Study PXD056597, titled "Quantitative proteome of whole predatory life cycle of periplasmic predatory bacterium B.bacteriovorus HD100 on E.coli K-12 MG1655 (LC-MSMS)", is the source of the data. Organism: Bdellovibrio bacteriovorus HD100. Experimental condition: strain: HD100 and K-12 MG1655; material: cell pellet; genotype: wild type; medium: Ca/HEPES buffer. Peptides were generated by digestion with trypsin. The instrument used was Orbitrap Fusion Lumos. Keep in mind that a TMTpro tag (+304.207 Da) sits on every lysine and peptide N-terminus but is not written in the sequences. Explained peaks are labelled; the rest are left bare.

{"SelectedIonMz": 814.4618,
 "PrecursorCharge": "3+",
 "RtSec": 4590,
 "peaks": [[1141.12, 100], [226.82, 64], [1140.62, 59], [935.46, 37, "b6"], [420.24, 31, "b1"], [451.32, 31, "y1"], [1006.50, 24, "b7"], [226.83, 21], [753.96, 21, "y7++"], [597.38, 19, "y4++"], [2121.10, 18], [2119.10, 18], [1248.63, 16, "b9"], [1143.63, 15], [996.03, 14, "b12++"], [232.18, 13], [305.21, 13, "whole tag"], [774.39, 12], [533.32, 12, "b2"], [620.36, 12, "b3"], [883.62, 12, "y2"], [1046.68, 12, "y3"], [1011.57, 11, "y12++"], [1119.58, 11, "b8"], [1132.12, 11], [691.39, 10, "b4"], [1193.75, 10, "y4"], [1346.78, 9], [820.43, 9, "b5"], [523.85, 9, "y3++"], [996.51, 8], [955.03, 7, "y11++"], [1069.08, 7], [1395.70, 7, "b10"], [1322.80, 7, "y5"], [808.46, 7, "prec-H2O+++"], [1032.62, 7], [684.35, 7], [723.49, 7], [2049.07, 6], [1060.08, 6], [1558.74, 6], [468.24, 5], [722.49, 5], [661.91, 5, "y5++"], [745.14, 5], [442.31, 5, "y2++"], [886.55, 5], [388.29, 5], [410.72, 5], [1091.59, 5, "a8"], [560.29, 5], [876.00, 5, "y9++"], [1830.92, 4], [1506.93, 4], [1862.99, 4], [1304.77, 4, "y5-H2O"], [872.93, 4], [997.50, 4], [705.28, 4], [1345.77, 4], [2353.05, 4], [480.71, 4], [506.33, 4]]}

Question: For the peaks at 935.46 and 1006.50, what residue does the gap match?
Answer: The separation is 71.04, consistent with alanine (A) at residue mass 71.04.

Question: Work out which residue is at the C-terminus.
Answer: K (lysine).

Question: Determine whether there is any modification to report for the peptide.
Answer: No, nothing to report.

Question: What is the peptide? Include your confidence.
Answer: DISAEDALEFYKK
Reliability: secure

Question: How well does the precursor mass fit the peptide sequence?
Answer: Calculated m/z: 814.4630; error: -1.5 ppm.

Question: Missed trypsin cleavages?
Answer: Yes; the enzyme missed 1, after K12.

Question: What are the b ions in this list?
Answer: b1, b2, b3, b4, b5, b6, b7, b8, b9, b10 and b12.

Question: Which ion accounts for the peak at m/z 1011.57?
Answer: The identity of the m/z 1011.57 peak is y12++: the last 12 residues (ISAEDALEFYKK), charge 2+.